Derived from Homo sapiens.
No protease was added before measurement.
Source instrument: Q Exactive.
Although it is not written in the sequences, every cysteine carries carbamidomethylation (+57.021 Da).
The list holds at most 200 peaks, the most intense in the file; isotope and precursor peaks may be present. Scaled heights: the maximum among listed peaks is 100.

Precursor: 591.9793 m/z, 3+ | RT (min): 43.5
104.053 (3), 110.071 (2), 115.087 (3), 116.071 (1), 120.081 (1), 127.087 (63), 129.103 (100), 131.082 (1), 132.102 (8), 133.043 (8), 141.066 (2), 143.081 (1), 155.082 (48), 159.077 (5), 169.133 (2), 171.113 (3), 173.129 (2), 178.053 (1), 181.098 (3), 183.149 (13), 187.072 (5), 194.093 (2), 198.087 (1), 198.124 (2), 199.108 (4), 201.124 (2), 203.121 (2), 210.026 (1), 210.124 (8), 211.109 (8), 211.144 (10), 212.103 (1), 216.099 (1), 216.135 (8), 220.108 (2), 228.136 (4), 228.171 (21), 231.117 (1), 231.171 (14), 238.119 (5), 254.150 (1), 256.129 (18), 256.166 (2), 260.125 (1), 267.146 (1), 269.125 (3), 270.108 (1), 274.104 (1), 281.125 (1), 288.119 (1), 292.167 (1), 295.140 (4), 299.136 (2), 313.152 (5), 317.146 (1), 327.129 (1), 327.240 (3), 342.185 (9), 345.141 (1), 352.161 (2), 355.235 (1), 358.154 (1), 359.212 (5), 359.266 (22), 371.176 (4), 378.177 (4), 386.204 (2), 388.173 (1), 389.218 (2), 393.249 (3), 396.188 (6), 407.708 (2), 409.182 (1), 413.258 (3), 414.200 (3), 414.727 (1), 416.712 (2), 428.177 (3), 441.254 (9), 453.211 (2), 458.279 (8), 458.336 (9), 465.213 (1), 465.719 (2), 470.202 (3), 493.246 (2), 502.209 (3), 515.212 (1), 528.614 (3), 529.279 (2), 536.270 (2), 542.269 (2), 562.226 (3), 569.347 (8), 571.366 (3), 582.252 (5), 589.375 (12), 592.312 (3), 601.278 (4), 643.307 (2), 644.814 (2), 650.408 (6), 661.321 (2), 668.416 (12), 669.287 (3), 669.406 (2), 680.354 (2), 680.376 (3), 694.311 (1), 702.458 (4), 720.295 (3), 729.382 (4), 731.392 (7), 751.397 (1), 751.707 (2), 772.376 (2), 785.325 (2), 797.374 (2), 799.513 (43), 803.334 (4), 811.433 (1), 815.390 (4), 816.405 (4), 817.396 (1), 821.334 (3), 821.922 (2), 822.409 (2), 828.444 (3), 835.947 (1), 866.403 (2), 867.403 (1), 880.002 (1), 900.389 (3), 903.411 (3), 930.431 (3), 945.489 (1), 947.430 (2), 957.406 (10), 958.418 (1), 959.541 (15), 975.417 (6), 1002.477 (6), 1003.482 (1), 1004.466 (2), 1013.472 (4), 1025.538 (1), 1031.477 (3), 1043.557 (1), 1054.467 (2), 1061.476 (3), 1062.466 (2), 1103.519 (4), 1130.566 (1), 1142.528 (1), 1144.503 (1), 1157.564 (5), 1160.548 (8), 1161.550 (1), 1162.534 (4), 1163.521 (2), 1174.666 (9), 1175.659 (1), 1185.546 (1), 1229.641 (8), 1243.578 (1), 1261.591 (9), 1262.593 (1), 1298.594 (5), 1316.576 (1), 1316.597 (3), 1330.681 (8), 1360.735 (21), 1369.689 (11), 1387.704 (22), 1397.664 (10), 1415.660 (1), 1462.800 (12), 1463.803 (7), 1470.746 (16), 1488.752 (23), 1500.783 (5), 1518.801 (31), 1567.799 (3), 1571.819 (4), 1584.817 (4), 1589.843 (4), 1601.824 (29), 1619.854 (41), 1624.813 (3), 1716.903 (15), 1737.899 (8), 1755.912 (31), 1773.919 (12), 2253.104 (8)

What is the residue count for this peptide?
It has 17 residues.

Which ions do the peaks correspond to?
104.053	immonium M
127.087	a2+
131.082	internal TG-CO
132.102	y1+
133.043	immonium C(cam)
141.066	internal TG-H2O
155.082	b2+
159.077	internal TG
171.113	internal PT-CO
181.098	internal PT-H2O
183.149	internal PL-CO
187.072	internal GE
198.087	internal GTG-H2O
198.124	internal SK-H2O
199.108	internal PT
203.121	internal MV-CO
211.144	internal PL
216.099	internal GTG
216.135	internal SK
228.136	a3+
228.171	internal VK
231.117	internal MV
231.171	y2+
238.119	b3-H2O+
256.129	b3+
260.125	internal TGT
270.108	internal TGE-H2O
274.104	internal GES
288.119	internal TGE
295.140	b4-H2O+
313.152	b4+
317.146	internal TGTG
327.240	internal VKV
342.185	internal PLM
345.141	internal GTGE
359.212	internal MVK
359.266	y3+
371.176	internal CPL
386.204	a5+
396.188	b5-H2O+
414.200	b5+
441.254	internal PLMV
453.211	b6-H2O+
458.279	internal MVKV
458.336	y4+
569.347	internal PLMVK
582.252	b7-H2O+
589.375	y5+
668.416	internal PLMVKV
669.287	b8-H2O+
702.458	y6+
731.392	y13++
751.397	y14-NH3++
797.374	b9-H2O+
799.513	y7+
815.390	b9+
821.922	b16++
947.430	a10+
957.406	b10-H2O+
959.541	y8+
975.417	b10+
1054.467	b11-H2O+
1174.666	y10+
1175.659	y10+ 13C
1298.594	b13-H2O+
1316.597	b13+
1360.735	y12+
1397.664	b14-H2O+
1415.660	b14+
1500.783	y14-H2O+
1518.801	y14+
1619.854	y15+
1624.813	b16-H2O+
1716.903	y16+
1773.919	prec+

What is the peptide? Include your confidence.
GPTGTGESKCPLMVKVL, 0.99